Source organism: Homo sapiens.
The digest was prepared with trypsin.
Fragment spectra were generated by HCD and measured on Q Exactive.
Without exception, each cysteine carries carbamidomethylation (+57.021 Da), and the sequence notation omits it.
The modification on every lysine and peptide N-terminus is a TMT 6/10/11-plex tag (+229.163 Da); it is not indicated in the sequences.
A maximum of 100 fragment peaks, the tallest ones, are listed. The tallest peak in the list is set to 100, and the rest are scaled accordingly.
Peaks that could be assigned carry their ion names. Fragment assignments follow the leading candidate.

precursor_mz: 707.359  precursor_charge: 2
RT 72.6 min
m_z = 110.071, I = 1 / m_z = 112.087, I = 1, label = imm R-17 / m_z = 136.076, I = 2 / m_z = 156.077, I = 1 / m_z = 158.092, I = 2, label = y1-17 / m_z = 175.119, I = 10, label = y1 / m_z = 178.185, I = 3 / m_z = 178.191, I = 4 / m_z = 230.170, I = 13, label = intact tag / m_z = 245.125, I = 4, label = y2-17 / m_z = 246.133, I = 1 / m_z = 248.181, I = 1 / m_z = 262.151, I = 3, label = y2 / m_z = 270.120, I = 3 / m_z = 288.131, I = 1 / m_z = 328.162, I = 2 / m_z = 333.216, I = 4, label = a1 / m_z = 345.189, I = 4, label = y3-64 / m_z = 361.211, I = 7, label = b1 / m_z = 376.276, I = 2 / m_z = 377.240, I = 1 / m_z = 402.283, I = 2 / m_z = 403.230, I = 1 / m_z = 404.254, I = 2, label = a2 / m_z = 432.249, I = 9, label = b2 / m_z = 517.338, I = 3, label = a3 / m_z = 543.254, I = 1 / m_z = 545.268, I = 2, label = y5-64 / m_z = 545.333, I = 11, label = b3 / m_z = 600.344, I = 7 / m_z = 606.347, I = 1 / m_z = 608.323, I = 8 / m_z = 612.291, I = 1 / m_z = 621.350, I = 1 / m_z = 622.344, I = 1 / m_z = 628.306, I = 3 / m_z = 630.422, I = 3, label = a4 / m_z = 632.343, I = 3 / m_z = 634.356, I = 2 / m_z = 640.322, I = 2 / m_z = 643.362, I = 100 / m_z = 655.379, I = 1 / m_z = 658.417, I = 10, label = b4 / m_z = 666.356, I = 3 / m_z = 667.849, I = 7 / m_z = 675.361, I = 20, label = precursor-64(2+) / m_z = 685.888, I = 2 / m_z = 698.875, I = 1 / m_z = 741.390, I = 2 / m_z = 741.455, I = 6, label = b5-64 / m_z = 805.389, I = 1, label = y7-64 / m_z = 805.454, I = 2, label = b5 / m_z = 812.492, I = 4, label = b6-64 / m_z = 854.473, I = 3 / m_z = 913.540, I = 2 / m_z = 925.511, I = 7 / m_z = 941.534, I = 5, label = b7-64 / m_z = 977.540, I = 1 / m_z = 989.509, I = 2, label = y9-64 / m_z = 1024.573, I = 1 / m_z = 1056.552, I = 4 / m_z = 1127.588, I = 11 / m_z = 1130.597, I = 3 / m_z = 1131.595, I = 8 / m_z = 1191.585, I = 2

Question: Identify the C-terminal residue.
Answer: It is arginine (R).

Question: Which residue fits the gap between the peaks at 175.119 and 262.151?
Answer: Delta = 87.032; match: serine (S) (residue mass 87.032).

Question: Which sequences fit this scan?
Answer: MALLM[Oxidation]AEM[Oxidation]SR 99%

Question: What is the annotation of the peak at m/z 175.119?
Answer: The peak at m/z 175.119 is assigned to y1, which represents the last residue (R), charge 1+.

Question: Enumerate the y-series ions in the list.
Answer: y1 and y2.

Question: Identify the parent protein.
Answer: Vinculin (VCL, P18206), residues 994 to 1003.

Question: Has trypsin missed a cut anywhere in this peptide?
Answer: No missed cleavages.